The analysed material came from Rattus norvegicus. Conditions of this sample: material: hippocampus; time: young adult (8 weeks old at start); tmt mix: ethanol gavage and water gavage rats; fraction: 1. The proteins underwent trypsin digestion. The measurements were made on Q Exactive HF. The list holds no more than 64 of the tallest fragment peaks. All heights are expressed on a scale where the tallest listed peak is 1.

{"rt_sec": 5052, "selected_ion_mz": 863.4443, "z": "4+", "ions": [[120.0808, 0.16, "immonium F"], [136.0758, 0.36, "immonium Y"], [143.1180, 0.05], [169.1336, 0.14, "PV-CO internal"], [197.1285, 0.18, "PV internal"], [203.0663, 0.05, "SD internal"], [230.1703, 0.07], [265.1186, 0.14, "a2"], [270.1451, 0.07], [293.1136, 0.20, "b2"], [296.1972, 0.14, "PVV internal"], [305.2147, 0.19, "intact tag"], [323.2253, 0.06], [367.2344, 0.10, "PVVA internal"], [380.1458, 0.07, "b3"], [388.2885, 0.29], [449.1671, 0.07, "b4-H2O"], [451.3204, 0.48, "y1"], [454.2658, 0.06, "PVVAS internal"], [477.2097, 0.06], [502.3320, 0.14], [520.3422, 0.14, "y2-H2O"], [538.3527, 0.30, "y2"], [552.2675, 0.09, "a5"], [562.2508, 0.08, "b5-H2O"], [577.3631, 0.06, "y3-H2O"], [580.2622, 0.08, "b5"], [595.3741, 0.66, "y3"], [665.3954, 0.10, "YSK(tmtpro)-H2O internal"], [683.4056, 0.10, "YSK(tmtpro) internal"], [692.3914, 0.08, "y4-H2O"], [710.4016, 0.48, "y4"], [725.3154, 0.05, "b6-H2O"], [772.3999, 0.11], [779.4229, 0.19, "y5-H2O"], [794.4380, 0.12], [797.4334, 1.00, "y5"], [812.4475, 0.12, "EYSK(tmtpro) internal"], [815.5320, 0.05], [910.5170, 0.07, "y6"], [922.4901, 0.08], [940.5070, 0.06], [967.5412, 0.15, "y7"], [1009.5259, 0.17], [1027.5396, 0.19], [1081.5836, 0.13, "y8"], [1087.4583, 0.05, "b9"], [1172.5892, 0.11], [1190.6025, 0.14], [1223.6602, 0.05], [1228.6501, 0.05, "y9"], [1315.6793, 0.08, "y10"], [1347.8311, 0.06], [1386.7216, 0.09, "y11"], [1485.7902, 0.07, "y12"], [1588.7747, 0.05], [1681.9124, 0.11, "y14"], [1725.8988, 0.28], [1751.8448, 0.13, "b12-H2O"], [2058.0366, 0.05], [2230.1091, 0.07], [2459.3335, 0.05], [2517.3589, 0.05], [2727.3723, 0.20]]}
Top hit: YESSLYSQEYSK(tmtpro)PVVASFNGLSDGSK(tmtpro)
Probability: 0.99
Runners-up: none close
Mods: a TMTpro tag on K12 and a TMTpro tag on K26 | Elemental formula: C142[13C]14H238N32[15N]4O51 | Calculated mass: 3449.7488 Da | Mass error: -0.2 ppm | Intensity explained: 72% | Bond coverage: 17 of 25 | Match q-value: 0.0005